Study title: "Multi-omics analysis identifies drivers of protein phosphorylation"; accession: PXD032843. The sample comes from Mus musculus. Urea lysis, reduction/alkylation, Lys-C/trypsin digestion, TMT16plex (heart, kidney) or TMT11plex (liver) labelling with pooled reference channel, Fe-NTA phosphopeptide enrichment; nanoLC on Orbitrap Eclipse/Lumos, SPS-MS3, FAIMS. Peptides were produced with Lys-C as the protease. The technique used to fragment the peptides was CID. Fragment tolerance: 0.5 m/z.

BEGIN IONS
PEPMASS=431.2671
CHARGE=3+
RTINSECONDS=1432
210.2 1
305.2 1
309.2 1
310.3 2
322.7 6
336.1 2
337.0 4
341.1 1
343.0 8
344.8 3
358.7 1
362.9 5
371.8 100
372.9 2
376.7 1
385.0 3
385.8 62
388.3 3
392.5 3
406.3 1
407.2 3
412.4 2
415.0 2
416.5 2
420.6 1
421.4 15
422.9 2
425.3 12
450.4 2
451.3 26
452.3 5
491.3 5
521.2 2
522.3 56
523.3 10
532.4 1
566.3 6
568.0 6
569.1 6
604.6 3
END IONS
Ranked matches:
  (+304.21)-AEAPPAK(+304.21) (confidence 95%)
Calculated monoisotopic mass: 1290.7793 Da
Precursor error: +0.1 ppm
Backbone bonds with an ion: 2 of 6
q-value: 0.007
Taxon: Mus musculus
Order taken from the database: A1-P5
Peak assignments:
- b5++, 385.8
- b6++, 421.4
- parent-H2O+++, 425.3
- y1+, 451.3
- y1+ iso1, 452.3
- y2+, 522.3
- y2+ iso1, 523.3